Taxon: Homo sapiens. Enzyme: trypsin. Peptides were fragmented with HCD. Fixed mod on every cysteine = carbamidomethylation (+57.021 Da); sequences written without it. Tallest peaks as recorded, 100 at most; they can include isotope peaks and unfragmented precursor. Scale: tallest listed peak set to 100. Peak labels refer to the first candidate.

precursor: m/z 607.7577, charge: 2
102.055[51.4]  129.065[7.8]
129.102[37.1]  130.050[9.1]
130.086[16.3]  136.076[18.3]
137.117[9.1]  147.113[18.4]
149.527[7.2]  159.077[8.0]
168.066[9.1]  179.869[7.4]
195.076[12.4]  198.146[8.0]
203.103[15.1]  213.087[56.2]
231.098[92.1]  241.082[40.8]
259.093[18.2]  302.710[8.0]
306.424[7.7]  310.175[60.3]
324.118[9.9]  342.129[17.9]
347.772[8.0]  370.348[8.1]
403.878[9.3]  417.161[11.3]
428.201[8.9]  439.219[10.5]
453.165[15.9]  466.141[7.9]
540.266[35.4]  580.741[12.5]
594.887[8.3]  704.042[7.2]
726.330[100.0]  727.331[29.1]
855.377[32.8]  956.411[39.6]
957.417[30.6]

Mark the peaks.
147.113 y1 | 310.175 y2 | 439.219 y3 | 540.266 y4 | 726.330 y6 | 855.377 y7 | 956.411 y8 | 259.093 b2 | 129.102 y1-H2O | 130.086 y1-NH3 | 241.082 b2-H2O | 342.129 b3-H2O | 102.055 a1 | 231.098 a2 | 417.161 internal-ETEG | 136.076 immonium Y | 727.331 y6 iso1 | 957.417 y8 iso1

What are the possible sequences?
EETEGETEYK
ID confidence: near certain, 99%

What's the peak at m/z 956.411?
m/z 956.411: y8, the last 8 residues (TEGETEYK), charge 1+.

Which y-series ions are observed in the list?
y1, y2, y3, y4, y6, y7 and y8.

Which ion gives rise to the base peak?
The peak at m/z 726.330 comes from y6, that is, the last 6 residues (GETEYK), charge 1+.